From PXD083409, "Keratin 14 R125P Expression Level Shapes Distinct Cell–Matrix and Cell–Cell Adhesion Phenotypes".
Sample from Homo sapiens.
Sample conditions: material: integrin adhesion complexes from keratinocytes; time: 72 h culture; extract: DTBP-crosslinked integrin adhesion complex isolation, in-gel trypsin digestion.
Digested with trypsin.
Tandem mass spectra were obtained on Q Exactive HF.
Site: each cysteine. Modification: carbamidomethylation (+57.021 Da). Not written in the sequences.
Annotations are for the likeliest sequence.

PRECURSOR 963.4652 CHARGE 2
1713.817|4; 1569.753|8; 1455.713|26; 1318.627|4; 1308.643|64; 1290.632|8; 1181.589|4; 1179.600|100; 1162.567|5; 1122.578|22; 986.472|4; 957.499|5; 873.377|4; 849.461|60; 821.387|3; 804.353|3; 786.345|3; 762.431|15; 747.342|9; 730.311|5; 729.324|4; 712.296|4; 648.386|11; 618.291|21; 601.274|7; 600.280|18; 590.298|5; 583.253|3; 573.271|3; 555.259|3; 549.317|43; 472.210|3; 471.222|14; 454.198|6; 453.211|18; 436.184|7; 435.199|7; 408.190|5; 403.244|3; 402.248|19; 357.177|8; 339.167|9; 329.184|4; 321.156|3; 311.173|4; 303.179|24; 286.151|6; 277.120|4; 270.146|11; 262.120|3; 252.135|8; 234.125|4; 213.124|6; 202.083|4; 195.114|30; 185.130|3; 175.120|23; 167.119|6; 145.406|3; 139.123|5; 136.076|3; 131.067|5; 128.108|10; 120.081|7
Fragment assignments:
ion	m/z
imm. F	120.08
a(1)	128.11
y(1)	175.12
a(2)	185.13
b(2)-H2O	195.11
internal SN	202.08
b(2)	213.12
internal NF-CO	234.13
b(3)-H2O	252.14
internal NF	262.12
b(3)	270.15
internal FE	277.12
y(2)-NH3	286.15
y(2)	303.18
a(4)	329.18
b(4)-H2O	339.17
b(4)	357.18
y(3)	402.25
b(5)-H2O	453.21
b(5)-NH3	454.20
b(5)	471.22
y(4)	549.32
y(10)^2+	590.30
b(6)-H2O	600.28
b(6)	618.29
y(5)	648.39
b(7)-H2O	729.32
b(7)-NH3	730.31
b(7)	747.34
y(6)	762.43
b(8)-H2O	786.35
b(8)	804.35
y(7)	849.46
y(9)	1122.58
y(10)-NH3	1162.57
y(10)	1179.60
y(11)-H2O	1290.63
y(11)	1308.64
y(12)	1455.71
y(13)	1569.75
y(15)	1713.82
What it could be:
- [Acetyl]-LGGSNFEGCISNVFVQR - toss-up